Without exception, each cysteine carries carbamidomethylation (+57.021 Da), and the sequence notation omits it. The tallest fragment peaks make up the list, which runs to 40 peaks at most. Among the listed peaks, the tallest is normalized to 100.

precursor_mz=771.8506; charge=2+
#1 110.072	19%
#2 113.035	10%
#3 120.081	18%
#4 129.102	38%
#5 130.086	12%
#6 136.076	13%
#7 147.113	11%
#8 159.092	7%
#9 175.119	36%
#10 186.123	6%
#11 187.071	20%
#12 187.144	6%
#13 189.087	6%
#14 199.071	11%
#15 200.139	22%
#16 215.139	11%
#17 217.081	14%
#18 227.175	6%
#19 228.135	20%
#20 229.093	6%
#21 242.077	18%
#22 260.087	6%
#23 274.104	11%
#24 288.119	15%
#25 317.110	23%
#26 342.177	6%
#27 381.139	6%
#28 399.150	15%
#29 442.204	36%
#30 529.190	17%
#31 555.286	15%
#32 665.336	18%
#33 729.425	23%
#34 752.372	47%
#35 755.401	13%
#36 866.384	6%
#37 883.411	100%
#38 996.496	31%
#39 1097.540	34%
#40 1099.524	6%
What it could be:
- [+43.0058]-SEGETIMSSSMGKR (confidence 99%)
Modifications: carbamylation on the N-terminus
Molecular formula: C59H103N19O25S2
Calculated monoisotopic mass: 1541.6814 Da
Precursor mass error: +3.4 ppm
Share of listed intensity explained: 58%
Organism: Homo sapiens
Observed mass: 1541.687 Da
Labelled peaks: 175.119 y1; 665.336 y6; 752.372 y7; 883.411 y8; 442.204 y8^2; 996.496 y9; 1097.540 y10; 260.087 b2; 317.110 b3; 866.384 y8-NH3; 242.077 b2-H2O; 529.190 b5-H2O; 186.123 internal-GK; 187.071 internal-EG; 187.144 internal-TI-CO; 215.139 internal-TI; 288.119 internal-GET

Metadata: Species: Homo sapiens. Sample conditions: material: lung tissue; clinical group: lung squamous cell carcinoma tumor; method: label-free LC-MS/MS, Q Exactive, basic reversed-phase fractionation; fraction: bRPLC fraction 06. The digest was prepared with trypsin. The method of fragmentation was HCD.